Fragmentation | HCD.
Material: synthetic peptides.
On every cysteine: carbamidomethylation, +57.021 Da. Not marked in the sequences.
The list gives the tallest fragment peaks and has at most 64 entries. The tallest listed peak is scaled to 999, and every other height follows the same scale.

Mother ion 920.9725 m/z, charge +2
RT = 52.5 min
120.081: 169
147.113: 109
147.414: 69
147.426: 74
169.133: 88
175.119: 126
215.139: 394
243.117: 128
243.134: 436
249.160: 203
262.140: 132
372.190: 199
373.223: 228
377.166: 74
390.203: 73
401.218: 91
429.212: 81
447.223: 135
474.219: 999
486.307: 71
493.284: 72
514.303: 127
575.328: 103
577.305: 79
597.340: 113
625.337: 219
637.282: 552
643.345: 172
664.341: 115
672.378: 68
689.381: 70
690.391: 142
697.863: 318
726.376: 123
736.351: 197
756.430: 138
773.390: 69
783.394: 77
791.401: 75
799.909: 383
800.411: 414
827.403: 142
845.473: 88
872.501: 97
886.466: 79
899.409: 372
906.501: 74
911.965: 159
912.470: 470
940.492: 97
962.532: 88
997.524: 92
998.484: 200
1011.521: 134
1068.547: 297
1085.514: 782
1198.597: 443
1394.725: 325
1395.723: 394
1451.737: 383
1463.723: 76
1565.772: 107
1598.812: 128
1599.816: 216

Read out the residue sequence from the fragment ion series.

Precursor m/z 920.9725 at 2+ works out to 1839.930 Da neutral mass.

Stepping through the y ions from the C-terminus, beginning from water plus a proton (19.018):
y1 147.113: +128.095 = K
y2 262.140: +115.027 = D
y3 377.166: +115.026 = D
y4 474.219: +97.053 = P
y5 637.282: +163.063 = Y
y6 736.351: +99.069 = V
y7 899.409: +163.058 = Y
y8 998.484: +99.075 = V
y9 1085.514: +87.030 = S
y10 1198.597: +113.083 = L/I
y12 1394.725: +196.128 = possibly P + V
y13 1451.737: +57.012 = G
y14 1598.812: +147.075 = F
MH+ - last y ion: 242.13 = possibly E + L/I, or K + N

Reading from the N-terminal end, the b series starts at a proton (1.007):
b2 243.134: +242.127 = possibly E + L/I, or K + N
b3 390.203: +147.069 = F
b4 447.223: +57.020 = G
b6 643.345: +196.122 = possibly P + V
b7 756.430: +113.085 = L/I

So far the sequence reads (242.127 Da)FG(196.122 Da)LSVYVYPDDK, with masses in place of the unread parts. Read L as L or I.

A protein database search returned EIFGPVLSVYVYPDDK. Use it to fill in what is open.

The gap of 242.127 is EI, calculated 242.127.
The gap of 196.122 is PV, calculated 196.121.
Whole peptide: calculated 1839.929 Da, measured 1839.930.

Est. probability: 0.99
Fragment ions: 147.113 is y1 | 262.140 is y2 | 377.166 is y3 | 474.219 is y4 | 637.282 is y5 | 736.351 is y6 | 899.409 is y7 | 998.484 is y8 | 1085.514 is y9 | 1198.597 is y10 | 1394.725 is y12 | 697.863 is y12++ | 1451.737 is y13 | 726.376 is y13++ | 1598.812 is y14 | 799.909 is y14++ | 243.134 is b2 | 390.203 is b3 | 447.223 is b4 | 643.345 is b6 | 756.430 is b7 | 791.401 is y14-NH3++ | 372.190 is b3-H2O | 429.212 is b4-H2O | 625.337 is b6-H2O | 215.139 is a2 | 911.965 is parent-H2O++ | 401.218 is int. FGPV | 120.081 is imm F | 800.411 is y14++ isotope | 1395.723 is y12 isotope | 1599.816 is y14 isotope